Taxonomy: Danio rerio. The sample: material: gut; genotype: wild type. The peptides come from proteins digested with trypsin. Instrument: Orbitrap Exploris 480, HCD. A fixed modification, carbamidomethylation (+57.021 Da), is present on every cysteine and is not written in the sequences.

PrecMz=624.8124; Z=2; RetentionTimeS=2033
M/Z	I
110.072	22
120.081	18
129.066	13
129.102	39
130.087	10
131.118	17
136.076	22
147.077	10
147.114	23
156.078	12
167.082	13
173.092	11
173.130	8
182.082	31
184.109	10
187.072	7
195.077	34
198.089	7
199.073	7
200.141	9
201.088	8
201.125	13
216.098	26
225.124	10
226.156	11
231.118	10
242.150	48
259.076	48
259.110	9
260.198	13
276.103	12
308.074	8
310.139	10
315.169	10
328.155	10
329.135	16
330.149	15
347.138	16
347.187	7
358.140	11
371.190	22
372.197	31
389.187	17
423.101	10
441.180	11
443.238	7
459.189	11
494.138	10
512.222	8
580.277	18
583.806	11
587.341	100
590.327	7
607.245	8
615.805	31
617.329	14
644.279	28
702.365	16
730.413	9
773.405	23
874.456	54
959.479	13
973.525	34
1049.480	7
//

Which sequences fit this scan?
  QM[Oxidation]VTADPETIK, 0.99

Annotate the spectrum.
587.341 (y5); 874.456 (y8); 259.076 (b2-NH3); 129.102 (y1-H2O); 973.525 (y9); 615.805 (prec-H2O²⁺); 644.279 (b6-H2O); 773.405 (y7); 147.114 (y1); 702.365 (y6); 260.198 (y2); 276.103 (b2); 459.189 (b4-NH3); 310.139 (internal PET-H2O); 130.087 (y1-NH3); 328.155 (internal PET)

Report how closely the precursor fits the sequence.
The mass error is +2.8 ppm, as the calculated m/z is 624.8107.

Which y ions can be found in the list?
y1, y2, y5, y6, y7, y8 and y9.